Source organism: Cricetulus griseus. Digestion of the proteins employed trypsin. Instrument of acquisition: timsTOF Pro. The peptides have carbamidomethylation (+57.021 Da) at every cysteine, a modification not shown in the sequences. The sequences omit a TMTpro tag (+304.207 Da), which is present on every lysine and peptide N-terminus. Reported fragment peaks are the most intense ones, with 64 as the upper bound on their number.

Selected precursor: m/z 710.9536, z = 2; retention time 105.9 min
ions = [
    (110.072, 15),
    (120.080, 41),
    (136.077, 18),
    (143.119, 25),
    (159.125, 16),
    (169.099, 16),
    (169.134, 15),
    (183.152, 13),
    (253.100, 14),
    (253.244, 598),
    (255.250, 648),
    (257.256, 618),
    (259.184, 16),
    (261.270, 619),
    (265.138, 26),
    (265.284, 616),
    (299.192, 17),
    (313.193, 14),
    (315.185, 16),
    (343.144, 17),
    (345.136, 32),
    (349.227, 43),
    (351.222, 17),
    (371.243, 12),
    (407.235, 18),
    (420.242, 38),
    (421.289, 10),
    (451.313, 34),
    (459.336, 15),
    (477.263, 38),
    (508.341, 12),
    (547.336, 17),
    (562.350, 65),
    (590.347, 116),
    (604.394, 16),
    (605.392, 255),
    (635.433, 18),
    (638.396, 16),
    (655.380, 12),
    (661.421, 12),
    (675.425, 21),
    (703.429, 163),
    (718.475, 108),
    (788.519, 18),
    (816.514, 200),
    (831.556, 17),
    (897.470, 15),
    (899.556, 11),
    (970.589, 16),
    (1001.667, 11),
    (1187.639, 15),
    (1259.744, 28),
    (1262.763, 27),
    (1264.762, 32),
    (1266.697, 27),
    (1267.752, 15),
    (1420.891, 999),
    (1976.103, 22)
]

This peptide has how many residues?
Peptide length = 8 residues.

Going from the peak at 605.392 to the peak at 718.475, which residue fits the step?
The distance between the peaks is 113.083, which fits the residue mass of leucine or isoleucine (L/I), 113.084.

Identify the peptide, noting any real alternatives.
{"DGIILPGK": "99%"}

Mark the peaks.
[(508.341, "y2"), (605.392, "y3"), (718.475, "y4"), (831.556, "y5"), (1001.667, "y7"), (420.242, "b1"), (477.263, "b2"), (590.347, "b3"), (703.429, "b4"), (816.514, "b5"), (970.589, "b7"), (562.350, "a3"), (788.519, "a5"), (1420.891, "prec")]

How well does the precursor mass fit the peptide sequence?
-1.4 ppm, based on a calculated m/z of 710.9546.

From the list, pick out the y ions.
y2, y3, y4, y5 and y7.

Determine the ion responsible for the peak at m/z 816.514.
m/z 816.514 is labelled b5, which refers to the first 5 residues (DGIIL), charge 1+.

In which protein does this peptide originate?
Large ribosomal subunit protein uL5 (H671_2g6755, A0A061IH87), residues 260 to 267 (not unique: other genes encoding it, 5).